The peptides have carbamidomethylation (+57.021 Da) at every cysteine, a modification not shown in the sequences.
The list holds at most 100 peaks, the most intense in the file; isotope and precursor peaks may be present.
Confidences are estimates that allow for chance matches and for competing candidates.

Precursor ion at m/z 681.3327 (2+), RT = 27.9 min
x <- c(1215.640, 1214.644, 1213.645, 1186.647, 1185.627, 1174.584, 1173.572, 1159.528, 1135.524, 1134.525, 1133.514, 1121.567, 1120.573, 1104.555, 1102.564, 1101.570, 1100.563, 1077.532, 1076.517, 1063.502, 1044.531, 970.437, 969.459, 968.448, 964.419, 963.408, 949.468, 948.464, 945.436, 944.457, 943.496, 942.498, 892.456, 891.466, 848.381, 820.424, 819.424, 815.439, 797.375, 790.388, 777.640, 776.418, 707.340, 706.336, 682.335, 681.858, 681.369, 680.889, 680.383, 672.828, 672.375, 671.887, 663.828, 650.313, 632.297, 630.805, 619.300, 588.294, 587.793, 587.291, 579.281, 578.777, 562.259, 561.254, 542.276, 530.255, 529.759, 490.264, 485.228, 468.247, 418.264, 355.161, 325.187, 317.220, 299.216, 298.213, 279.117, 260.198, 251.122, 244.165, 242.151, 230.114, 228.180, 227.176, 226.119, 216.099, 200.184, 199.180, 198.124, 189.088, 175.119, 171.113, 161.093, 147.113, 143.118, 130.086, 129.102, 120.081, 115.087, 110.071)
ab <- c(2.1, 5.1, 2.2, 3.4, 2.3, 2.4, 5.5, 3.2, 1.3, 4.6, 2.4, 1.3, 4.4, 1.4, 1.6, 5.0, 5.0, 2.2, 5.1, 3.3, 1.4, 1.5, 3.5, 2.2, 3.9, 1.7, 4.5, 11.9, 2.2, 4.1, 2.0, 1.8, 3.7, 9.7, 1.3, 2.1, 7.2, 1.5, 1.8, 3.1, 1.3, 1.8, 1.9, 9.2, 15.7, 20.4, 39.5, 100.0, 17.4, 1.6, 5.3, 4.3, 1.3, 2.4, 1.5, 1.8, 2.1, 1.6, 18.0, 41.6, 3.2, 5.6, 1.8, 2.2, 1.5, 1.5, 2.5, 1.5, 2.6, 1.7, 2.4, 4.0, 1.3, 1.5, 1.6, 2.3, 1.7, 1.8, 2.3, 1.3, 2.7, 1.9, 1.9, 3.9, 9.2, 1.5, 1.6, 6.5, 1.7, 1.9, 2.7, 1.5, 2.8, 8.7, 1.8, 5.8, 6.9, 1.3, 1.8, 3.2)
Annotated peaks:
y1	175.119
y4	490.264
y5	619.300
y6	706.336
y7	819.424
y8	948.464
y9	1076.517
y10	1173.572
y10^2+	587.291
y11^2+	630.805
b2	189.088
y9-18^2+	529.759
y10-17^2+	578.777
a2	161.093
int PQE	355.161
int PQEL	468.247
y10-17^2+ M+1	579.281
y10^2+ M+1	587.793
y10^2+ M+2	588.294
y6 M+1	707.340
y7 M+1	820.424
y8 M+1	949.468
y10 M+1	1174.584
Best candidate: TSPQELSEEVSR (confident, 99%)
Modified residues: none | Chemical formula: C55H92N16O24 | Matched intensity: 26% | Bonds covered: 9 of 11 | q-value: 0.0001 | Species: Mus musculus | Neutral mass: 1360.651 Da

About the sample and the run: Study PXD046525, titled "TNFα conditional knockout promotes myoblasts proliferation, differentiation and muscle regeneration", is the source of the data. Biological source: Mus musculus. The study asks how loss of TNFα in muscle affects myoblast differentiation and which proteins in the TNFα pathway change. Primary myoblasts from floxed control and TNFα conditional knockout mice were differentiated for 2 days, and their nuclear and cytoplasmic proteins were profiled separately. Nuclear/cytoplasmic protein kit extraction, sonication, acetone precipitation, trypsin digestion, DTT/IAA; nanoLC (EASY-nLC 1200, 25 cm C18, 90 min gradient) on Orbitrap Exploris 480 with FAIMS (-45/-65 V), DDA top-25 HCD. The sample: material: primary myoblasts; genotype: floxed control (Tnf flox); time: 2 days differentiation; extract: cytoplasmic protein fraction. Proteolytic enzyme: trypsin. These are HCD spectra acquired on Orbitrap Exploris 480.